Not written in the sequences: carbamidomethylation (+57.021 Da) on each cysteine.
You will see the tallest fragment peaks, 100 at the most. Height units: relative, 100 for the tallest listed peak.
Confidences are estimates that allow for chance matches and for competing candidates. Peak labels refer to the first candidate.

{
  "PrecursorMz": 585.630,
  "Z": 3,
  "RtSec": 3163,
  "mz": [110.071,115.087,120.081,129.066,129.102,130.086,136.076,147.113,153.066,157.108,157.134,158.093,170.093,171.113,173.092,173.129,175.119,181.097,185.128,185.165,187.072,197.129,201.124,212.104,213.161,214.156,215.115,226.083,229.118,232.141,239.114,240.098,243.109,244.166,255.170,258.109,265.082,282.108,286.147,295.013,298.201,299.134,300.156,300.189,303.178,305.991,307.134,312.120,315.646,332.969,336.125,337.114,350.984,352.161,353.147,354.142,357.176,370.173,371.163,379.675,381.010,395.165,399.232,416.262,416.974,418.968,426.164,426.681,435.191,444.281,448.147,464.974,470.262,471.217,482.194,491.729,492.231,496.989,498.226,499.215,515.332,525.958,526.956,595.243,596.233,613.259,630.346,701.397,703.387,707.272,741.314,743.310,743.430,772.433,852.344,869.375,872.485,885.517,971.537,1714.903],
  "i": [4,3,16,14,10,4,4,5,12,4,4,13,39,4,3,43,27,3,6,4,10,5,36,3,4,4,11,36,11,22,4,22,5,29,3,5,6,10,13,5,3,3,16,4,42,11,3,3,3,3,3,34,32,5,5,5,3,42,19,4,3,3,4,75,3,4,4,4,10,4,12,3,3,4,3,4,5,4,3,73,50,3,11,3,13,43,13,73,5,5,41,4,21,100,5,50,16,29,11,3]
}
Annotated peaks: 157.108 = y1-H2O, 158.093 = y1-NH3, 175.119 = y1, 215.115 = y2-NH3, 232.141 = y2, 258.109 = int. ADA, 282.108 = b2-H2O, 300.156 = int. LAD, 303.178 = y3, 353.147 = b3-H2O, 357.176 = int. ADAV, 399.232 = y4-NH3, 416.262 = y4, 482.194 = b4-H2O, 515.332 = y5, 596.233 = b5-H2O, 701.397 = y7, 772.433 = y8, 852.344 = b7-H2O, 885.517 = y9
Interpretation: [Acetyl]-QEAENQQLADAVLAGR, near certain, 99%
PTMs: acetylation on the N-terminus | Molecular formula: C72H119N23O28 | Calculated mass: 1753.8595 Da | Cleavages seen: 8 of 15 | Species: Homo sapiens | Precursor neutral mass: 1753.868 Da

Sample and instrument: The sample originates from Homo sapiens. Protein cleavage by trypsin. Fragmentation was carried out by HCD.